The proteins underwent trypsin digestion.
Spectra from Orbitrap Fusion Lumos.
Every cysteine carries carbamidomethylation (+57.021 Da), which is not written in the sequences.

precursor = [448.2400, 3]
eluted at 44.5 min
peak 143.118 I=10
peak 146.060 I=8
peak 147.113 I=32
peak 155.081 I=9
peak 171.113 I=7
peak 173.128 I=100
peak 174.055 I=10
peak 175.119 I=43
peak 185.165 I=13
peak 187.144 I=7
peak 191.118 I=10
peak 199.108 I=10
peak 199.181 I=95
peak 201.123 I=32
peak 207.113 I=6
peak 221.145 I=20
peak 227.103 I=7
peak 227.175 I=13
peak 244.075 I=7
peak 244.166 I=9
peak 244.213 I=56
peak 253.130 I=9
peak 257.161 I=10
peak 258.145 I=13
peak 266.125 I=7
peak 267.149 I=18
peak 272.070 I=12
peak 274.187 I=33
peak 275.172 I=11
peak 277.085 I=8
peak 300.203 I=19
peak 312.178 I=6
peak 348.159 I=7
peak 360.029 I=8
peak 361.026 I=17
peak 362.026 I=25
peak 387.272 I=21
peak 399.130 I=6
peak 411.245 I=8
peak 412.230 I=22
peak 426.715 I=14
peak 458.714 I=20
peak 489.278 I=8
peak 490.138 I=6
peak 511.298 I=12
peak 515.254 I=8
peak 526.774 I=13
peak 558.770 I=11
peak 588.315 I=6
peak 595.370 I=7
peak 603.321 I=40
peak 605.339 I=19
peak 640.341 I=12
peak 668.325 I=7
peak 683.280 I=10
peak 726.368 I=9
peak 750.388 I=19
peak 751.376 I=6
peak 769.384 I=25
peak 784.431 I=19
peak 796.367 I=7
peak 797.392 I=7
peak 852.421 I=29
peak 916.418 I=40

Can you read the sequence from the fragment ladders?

The precursor sits at m/z 448.2400 with charge 3+, so the neutral mass is 1341.698 Da.

Reading the y ions from the C-terminus, with water plus a proton (19.018) as the start:
y1 147.113: +128.095 = K
y2 275.172: +128.059 = Q
y3 412.230: +137.058 = H
y4 511.298: +99.068 = V
y5 640.341: +129.043 = E
y6 769.384: +129.043 = E
y7 916.418: +147.034 = M(+15.99)
Spacing between the final y ion and MH+: 426.29 = a gap, not read here

So far the sequence reads [426.29]M(+15.99)EEVHQK, with masses in place of the unread parts.

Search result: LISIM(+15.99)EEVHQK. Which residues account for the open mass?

426.29 Da is LISI, whose residues add up to 426.284.
Peptide mass: 1341.696 Da (calculated).

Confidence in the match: 99%
Matched peaks: y1+ = 147.113, a2+ = 199.181, b2+ = 227.175, y2-H2O+ = 257.161, y2-NH3+ = 258.145, y2+ = 275.172, internal SIM(+15.99) = 348.159, y3+ = 412.230, y7-CH4SO++ = 426.715, y7++ = 458.714, y4+ = 511.298, y8++ = 515.254, y9-CH4SO++ = 526.774, y9++ = 558.770, y5+ = 640.341, y6-H2O+ = 751.376, y6+ = 769.384, y7-CH4SO+ = 852.421, y7+ = 916.418